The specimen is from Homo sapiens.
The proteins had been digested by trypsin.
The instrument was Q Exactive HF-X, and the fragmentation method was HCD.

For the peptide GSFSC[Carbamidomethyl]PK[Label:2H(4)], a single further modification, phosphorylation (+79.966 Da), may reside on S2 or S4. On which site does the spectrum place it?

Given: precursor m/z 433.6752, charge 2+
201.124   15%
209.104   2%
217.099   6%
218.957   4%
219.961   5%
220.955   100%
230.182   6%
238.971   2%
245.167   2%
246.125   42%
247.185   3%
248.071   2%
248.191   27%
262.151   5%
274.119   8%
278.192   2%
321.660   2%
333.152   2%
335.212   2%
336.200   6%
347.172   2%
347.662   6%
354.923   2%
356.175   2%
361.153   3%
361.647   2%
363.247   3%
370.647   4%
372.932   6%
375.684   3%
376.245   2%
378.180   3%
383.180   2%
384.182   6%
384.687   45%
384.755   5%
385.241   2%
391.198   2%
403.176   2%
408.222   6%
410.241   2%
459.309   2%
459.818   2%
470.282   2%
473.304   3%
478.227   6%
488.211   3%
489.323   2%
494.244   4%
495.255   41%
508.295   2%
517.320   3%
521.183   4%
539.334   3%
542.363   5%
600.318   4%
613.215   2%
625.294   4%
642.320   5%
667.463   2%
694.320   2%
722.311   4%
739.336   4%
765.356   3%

On the basis of y4 at 495.255 and y5 at 642.320, the site that fits is S2, not S4. With the modification at S2, the peptide reads GS[Phospho]FSC[Carbamidomethyl]PK[Label:2H(4)].

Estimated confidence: almost certain
Peak annotations:
y2	248.191
y3	408.222
y4	495.255
y5	642.320
y2-H2O	230.182
y3-NH3	391.198
y4-NH3	478.227
y5-NH3	625.294
y6-H3PO4++	356.175
b3-H3PO4	274.119
b4-H3PO4	361.153
b5-H3PO4	521.183
prec-H3PO4++	384.687